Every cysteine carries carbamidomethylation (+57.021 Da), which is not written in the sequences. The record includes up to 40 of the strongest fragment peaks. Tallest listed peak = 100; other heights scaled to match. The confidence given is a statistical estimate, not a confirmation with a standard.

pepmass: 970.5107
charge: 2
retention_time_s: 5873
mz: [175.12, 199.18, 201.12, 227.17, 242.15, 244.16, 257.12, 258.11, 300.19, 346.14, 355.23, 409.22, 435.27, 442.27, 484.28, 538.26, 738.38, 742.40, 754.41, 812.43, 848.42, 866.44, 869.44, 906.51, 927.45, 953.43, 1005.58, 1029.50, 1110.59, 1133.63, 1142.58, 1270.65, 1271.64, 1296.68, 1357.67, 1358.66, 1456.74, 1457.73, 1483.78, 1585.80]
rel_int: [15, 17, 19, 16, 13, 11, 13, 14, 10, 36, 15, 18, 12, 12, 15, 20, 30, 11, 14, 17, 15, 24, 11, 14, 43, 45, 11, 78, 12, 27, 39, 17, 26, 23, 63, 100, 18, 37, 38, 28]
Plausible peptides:
* LLQQ[Deamidated]VSQIYQSIEFSR, 98%
PTMs: deamidation on Q4; Calculated monoisotopic mass: 1939.0051 Da; Precursor error: +0.9 ppm; Matched intensity: 48%; Bond coverage: 12 of 15; Order taken from the database: S11-I12, F14-S15
Ion assignments: y1+ at 175.12 | y3+ at 409.22 | y4+ at 538.26 | y6+ at 738.38 | y7+ at 866.44 | y8+ at 1029.50 | y9+ at 1142.58 | y10+ at 1270.65 | y11+ at 1357.67 | y12+ at 1456.74 | y13+ at 1585.80 | b2+ at 227.17 | b3+ at 355.23 | b4+ at 484.28 | y7-H2O+ at 848.42 | a2+ at 199.18 | int. SI at 201.12 | int. LQ at 242.15 | int. QQ[Deamidated] at 258.11

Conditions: The sample is from Homo sapiens. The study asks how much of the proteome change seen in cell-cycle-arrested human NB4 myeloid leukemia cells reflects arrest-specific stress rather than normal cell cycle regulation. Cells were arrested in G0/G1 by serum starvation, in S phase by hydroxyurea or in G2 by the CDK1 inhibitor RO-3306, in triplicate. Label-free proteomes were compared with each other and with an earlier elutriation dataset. The sample: strain: NB4; material: cells; medium: RPMI-1640; method: label-free nanoLC-MS/MS, Q Exactive, Top10 HCD. Enzyme used for proteolysis: trypsin. Method used for fragmentation: HCD.